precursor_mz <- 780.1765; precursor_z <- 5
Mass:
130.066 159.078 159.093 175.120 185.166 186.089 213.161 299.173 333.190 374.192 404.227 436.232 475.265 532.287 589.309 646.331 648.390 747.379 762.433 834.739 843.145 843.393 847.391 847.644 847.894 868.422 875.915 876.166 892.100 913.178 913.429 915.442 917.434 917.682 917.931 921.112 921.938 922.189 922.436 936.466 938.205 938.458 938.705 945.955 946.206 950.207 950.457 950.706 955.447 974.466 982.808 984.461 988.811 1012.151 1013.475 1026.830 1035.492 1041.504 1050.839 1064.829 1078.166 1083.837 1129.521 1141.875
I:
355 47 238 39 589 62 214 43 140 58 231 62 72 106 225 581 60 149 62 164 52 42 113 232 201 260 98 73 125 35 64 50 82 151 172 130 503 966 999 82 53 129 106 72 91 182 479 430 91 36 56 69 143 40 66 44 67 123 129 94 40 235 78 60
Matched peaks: [(175.120, "y1 +R"), (333.190, "y3 +AS"), (404.227, "y4 +A"), (475.265, "y5 +A"), (532.287, "y6 +G"), (589.309, "y7 +G"), (646.331, "y8 +G"), (747.379, "y9 +T"), (374.192, "y9++"), (936.466, "y18++"), (834.739, "y24+++"), (868.422, "y25+++ +T"), (892.100, "y26+++ +A"), (921.112, "y27+++ +S"), (955.447, "y28+++ +C"), (984.461, "y29+++ +S"), (1064.829, "y32+++ +GPS"), (1083.837, "y33+++ +G"), (1129.521, "y34+++ +H"), (213.161, "b2 +VL"), (648.390, "b6"), (762.433, "b8 +GG"), (1013.475, "b21++"), (988.811, "b29+++"), (1050.839, "b30+++ +W"), (915.442, "y10-H2O"), (185.166, "a2"), (159.078, "internal-SA"), (186.089, "internal-GQ"), (299.173, "internal-LGQ"), (436.232, "internal-GQLH"), (159.093, "imm W")]
Top hit: VLGQLHGGPSSCSATGTNRSDQYGRVFTSWTGGGAAASR (confident)
PTMs: none
Molecular formula: C163H254N54O56S
Calculated mass: 3895.8408 Da
Precursor mass error: +1.4 ppm
Matched intensity: 43%
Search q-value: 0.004
Taxon: Achromobacter lyticus
Order taken from the database: V1-L2, G3-L5, P9-S10, G16-D21, Q22-S29, A37-S38

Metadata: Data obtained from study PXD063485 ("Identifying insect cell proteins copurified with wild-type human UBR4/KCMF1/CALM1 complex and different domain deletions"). The specimen is from Trichoplusia ni. Recorded for this sample: strain: High Five cells; material: purified recombinant human UBR4/KCMF1/CALM1 complex with copurified insect proteins; extract: HisTrap affinity and size-exclusion purification. Enzymatic digestion was performed using trypsin. Instrument: Orbitrap Exploris 480; fragmentation: HCD.